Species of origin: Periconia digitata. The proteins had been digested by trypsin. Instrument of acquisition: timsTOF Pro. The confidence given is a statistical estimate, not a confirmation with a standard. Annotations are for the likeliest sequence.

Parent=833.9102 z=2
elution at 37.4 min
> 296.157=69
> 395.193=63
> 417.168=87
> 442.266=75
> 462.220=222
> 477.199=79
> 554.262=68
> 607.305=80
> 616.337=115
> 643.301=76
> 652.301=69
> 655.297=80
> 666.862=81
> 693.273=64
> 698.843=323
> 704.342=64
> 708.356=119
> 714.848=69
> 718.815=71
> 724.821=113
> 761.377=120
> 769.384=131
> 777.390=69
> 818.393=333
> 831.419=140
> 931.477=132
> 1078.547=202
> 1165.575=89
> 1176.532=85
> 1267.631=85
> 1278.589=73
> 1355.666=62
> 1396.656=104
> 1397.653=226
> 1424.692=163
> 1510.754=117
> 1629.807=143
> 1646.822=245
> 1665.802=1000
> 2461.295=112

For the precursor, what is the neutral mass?
1665.806 Da, calculated as (m/z − 1.00728) × 2.

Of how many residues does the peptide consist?
15 residues in total.

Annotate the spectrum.
mz,ion
462.220,y4
761.377,y6 +WI
818.393,y7 +G
931.477,y8 +I
1078.547,y9 +F
1165.575,y10 +S
1424.692,y13 +AST
769.384,y14(2+) +L
704.342,y13-NH3(2+)
296.157,b3-H2O
831.419,b8-H2O

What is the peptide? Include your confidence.
1. ELASTSFIGWIGEEK (prob. 99%)

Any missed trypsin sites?
Missed cleavages: none.

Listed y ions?
y4, y6, y7, y8, y9, y10, y13 and y14.